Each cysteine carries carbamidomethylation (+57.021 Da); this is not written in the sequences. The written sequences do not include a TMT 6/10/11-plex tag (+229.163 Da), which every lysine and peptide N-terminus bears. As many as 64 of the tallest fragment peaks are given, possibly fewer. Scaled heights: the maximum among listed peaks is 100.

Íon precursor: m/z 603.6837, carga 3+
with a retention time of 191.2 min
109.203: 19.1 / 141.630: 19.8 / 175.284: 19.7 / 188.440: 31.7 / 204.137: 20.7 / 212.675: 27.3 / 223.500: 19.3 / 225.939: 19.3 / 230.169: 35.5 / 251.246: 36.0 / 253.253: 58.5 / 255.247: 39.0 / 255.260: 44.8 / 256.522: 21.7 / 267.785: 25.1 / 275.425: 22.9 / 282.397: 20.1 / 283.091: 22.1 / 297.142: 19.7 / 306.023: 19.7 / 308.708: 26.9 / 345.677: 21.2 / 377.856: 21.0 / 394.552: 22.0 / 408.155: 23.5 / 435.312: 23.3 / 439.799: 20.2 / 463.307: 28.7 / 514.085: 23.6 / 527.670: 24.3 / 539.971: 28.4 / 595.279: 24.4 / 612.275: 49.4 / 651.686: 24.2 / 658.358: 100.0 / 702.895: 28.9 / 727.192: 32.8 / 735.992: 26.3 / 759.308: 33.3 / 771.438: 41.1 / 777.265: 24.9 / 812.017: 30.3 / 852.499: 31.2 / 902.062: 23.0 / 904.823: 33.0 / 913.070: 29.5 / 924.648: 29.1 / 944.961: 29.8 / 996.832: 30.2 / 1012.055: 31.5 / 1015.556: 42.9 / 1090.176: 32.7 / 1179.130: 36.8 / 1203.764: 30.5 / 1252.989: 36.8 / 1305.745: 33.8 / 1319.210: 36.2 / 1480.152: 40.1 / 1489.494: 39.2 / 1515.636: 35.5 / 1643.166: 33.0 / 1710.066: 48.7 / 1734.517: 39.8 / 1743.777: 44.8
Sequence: EALDIIVDFTSK
Chance of being right: 0.85
Modified residues: only the fixed ones; Formula: C77[13C]8H139N15[15N]2O25; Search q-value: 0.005; Protein match: VWFD domain-containing protein (MGAL_10B075027, A0A8B6DL53); Protein positions: 94-105
Assigned peaks: [(230.169, "whole tag"), (463.307, "y2"), (658.358, "b4"), (771.438, "b5")]

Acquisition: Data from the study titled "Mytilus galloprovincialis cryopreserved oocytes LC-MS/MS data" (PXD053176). Sampled organism(s): Mytilus galloprovincialis. The sample: material: oocytes; multiplexed conditions: seawater control, DMSO 1.5 M, ethylene glycol 1.5 M, each cryoprotectant with flash freezing or monitored slow freezing; fraction: 5. The protein sample was treated with trypsin for digestion. Data acquired on LTQ Orbitrap Elite.